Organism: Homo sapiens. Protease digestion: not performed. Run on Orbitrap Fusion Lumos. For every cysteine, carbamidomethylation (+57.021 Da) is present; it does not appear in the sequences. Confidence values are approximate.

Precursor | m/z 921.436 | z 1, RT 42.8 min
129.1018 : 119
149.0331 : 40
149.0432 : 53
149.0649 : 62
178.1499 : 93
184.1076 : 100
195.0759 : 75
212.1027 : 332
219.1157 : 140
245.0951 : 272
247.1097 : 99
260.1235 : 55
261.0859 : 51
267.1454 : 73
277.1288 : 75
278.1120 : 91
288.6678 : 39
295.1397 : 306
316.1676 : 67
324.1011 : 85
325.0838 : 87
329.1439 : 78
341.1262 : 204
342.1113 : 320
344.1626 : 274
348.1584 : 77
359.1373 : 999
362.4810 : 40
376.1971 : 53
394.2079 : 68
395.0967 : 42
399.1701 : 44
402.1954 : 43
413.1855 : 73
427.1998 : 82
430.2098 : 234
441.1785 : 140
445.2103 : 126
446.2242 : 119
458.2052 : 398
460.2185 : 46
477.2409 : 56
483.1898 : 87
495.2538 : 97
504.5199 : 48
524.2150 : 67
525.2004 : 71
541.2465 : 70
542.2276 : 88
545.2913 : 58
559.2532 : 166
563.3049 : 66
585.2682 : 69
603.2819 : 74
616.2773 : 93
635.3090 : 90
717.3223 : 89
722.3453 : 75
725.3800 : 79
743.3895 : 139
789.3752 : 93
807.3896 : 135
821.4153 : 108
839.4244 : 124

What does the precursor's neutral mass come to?
The expression (m/z − 1.00728) × 1 evaluates to 920.429 Da.

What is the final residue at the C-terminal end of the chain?
Valine [V].

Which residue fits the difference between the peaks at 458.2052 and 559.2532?
With a residue mass of 101.0477, threonine (T) matches the gap of 101.0480.

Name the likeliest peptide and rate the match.
1. NPM[Oxidation]VTGTSV (secure)

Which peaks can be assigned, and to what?
- 563.30: y6
- 807.39: y8 +PM[Oxidation]
- 212.10: b2 +NP
- 359.14: b3 +M[Oxidation]
- 458.21: b4 +V
- 559.25: b5 +T
- 616.28: b6 +G
- 717.32: b7 +T
- 446.22: y5-H2O
- 545.29: y6-H2O
- 743.39: y8-CH4SO
- 789.38: y8-H2O
- 295.14: b3-CH4SO
- 394.21: b4-CH4SO
- 441.18: b4-NH3
- 495.25: b5-CH4SO
- 541.25: b5-H2O
- 542.23: b5-NH3
- 184.11: a2
- 430.21: a4
- 260.12: int(TGT)
- 344.16: int(PM[Oxidation]V)
- 348.16: int(M[Oxidation]VT)
- 445.21: int(PM[Oxidation]VT)
- 603.28: int(PM[Oxidation]VTGT)

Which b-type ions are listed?
b2, b3, b4, b5, b6 and b7.

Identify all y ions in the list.
y6 and y8.

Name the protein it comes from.
Proteasome subunit beta type-4 (PSMB4, P28070), residues 48 to 56.

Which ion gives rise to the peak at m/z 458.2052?
m/z 458.2052 represents b4, namely the first 4 residues (NPMV), charge 1+.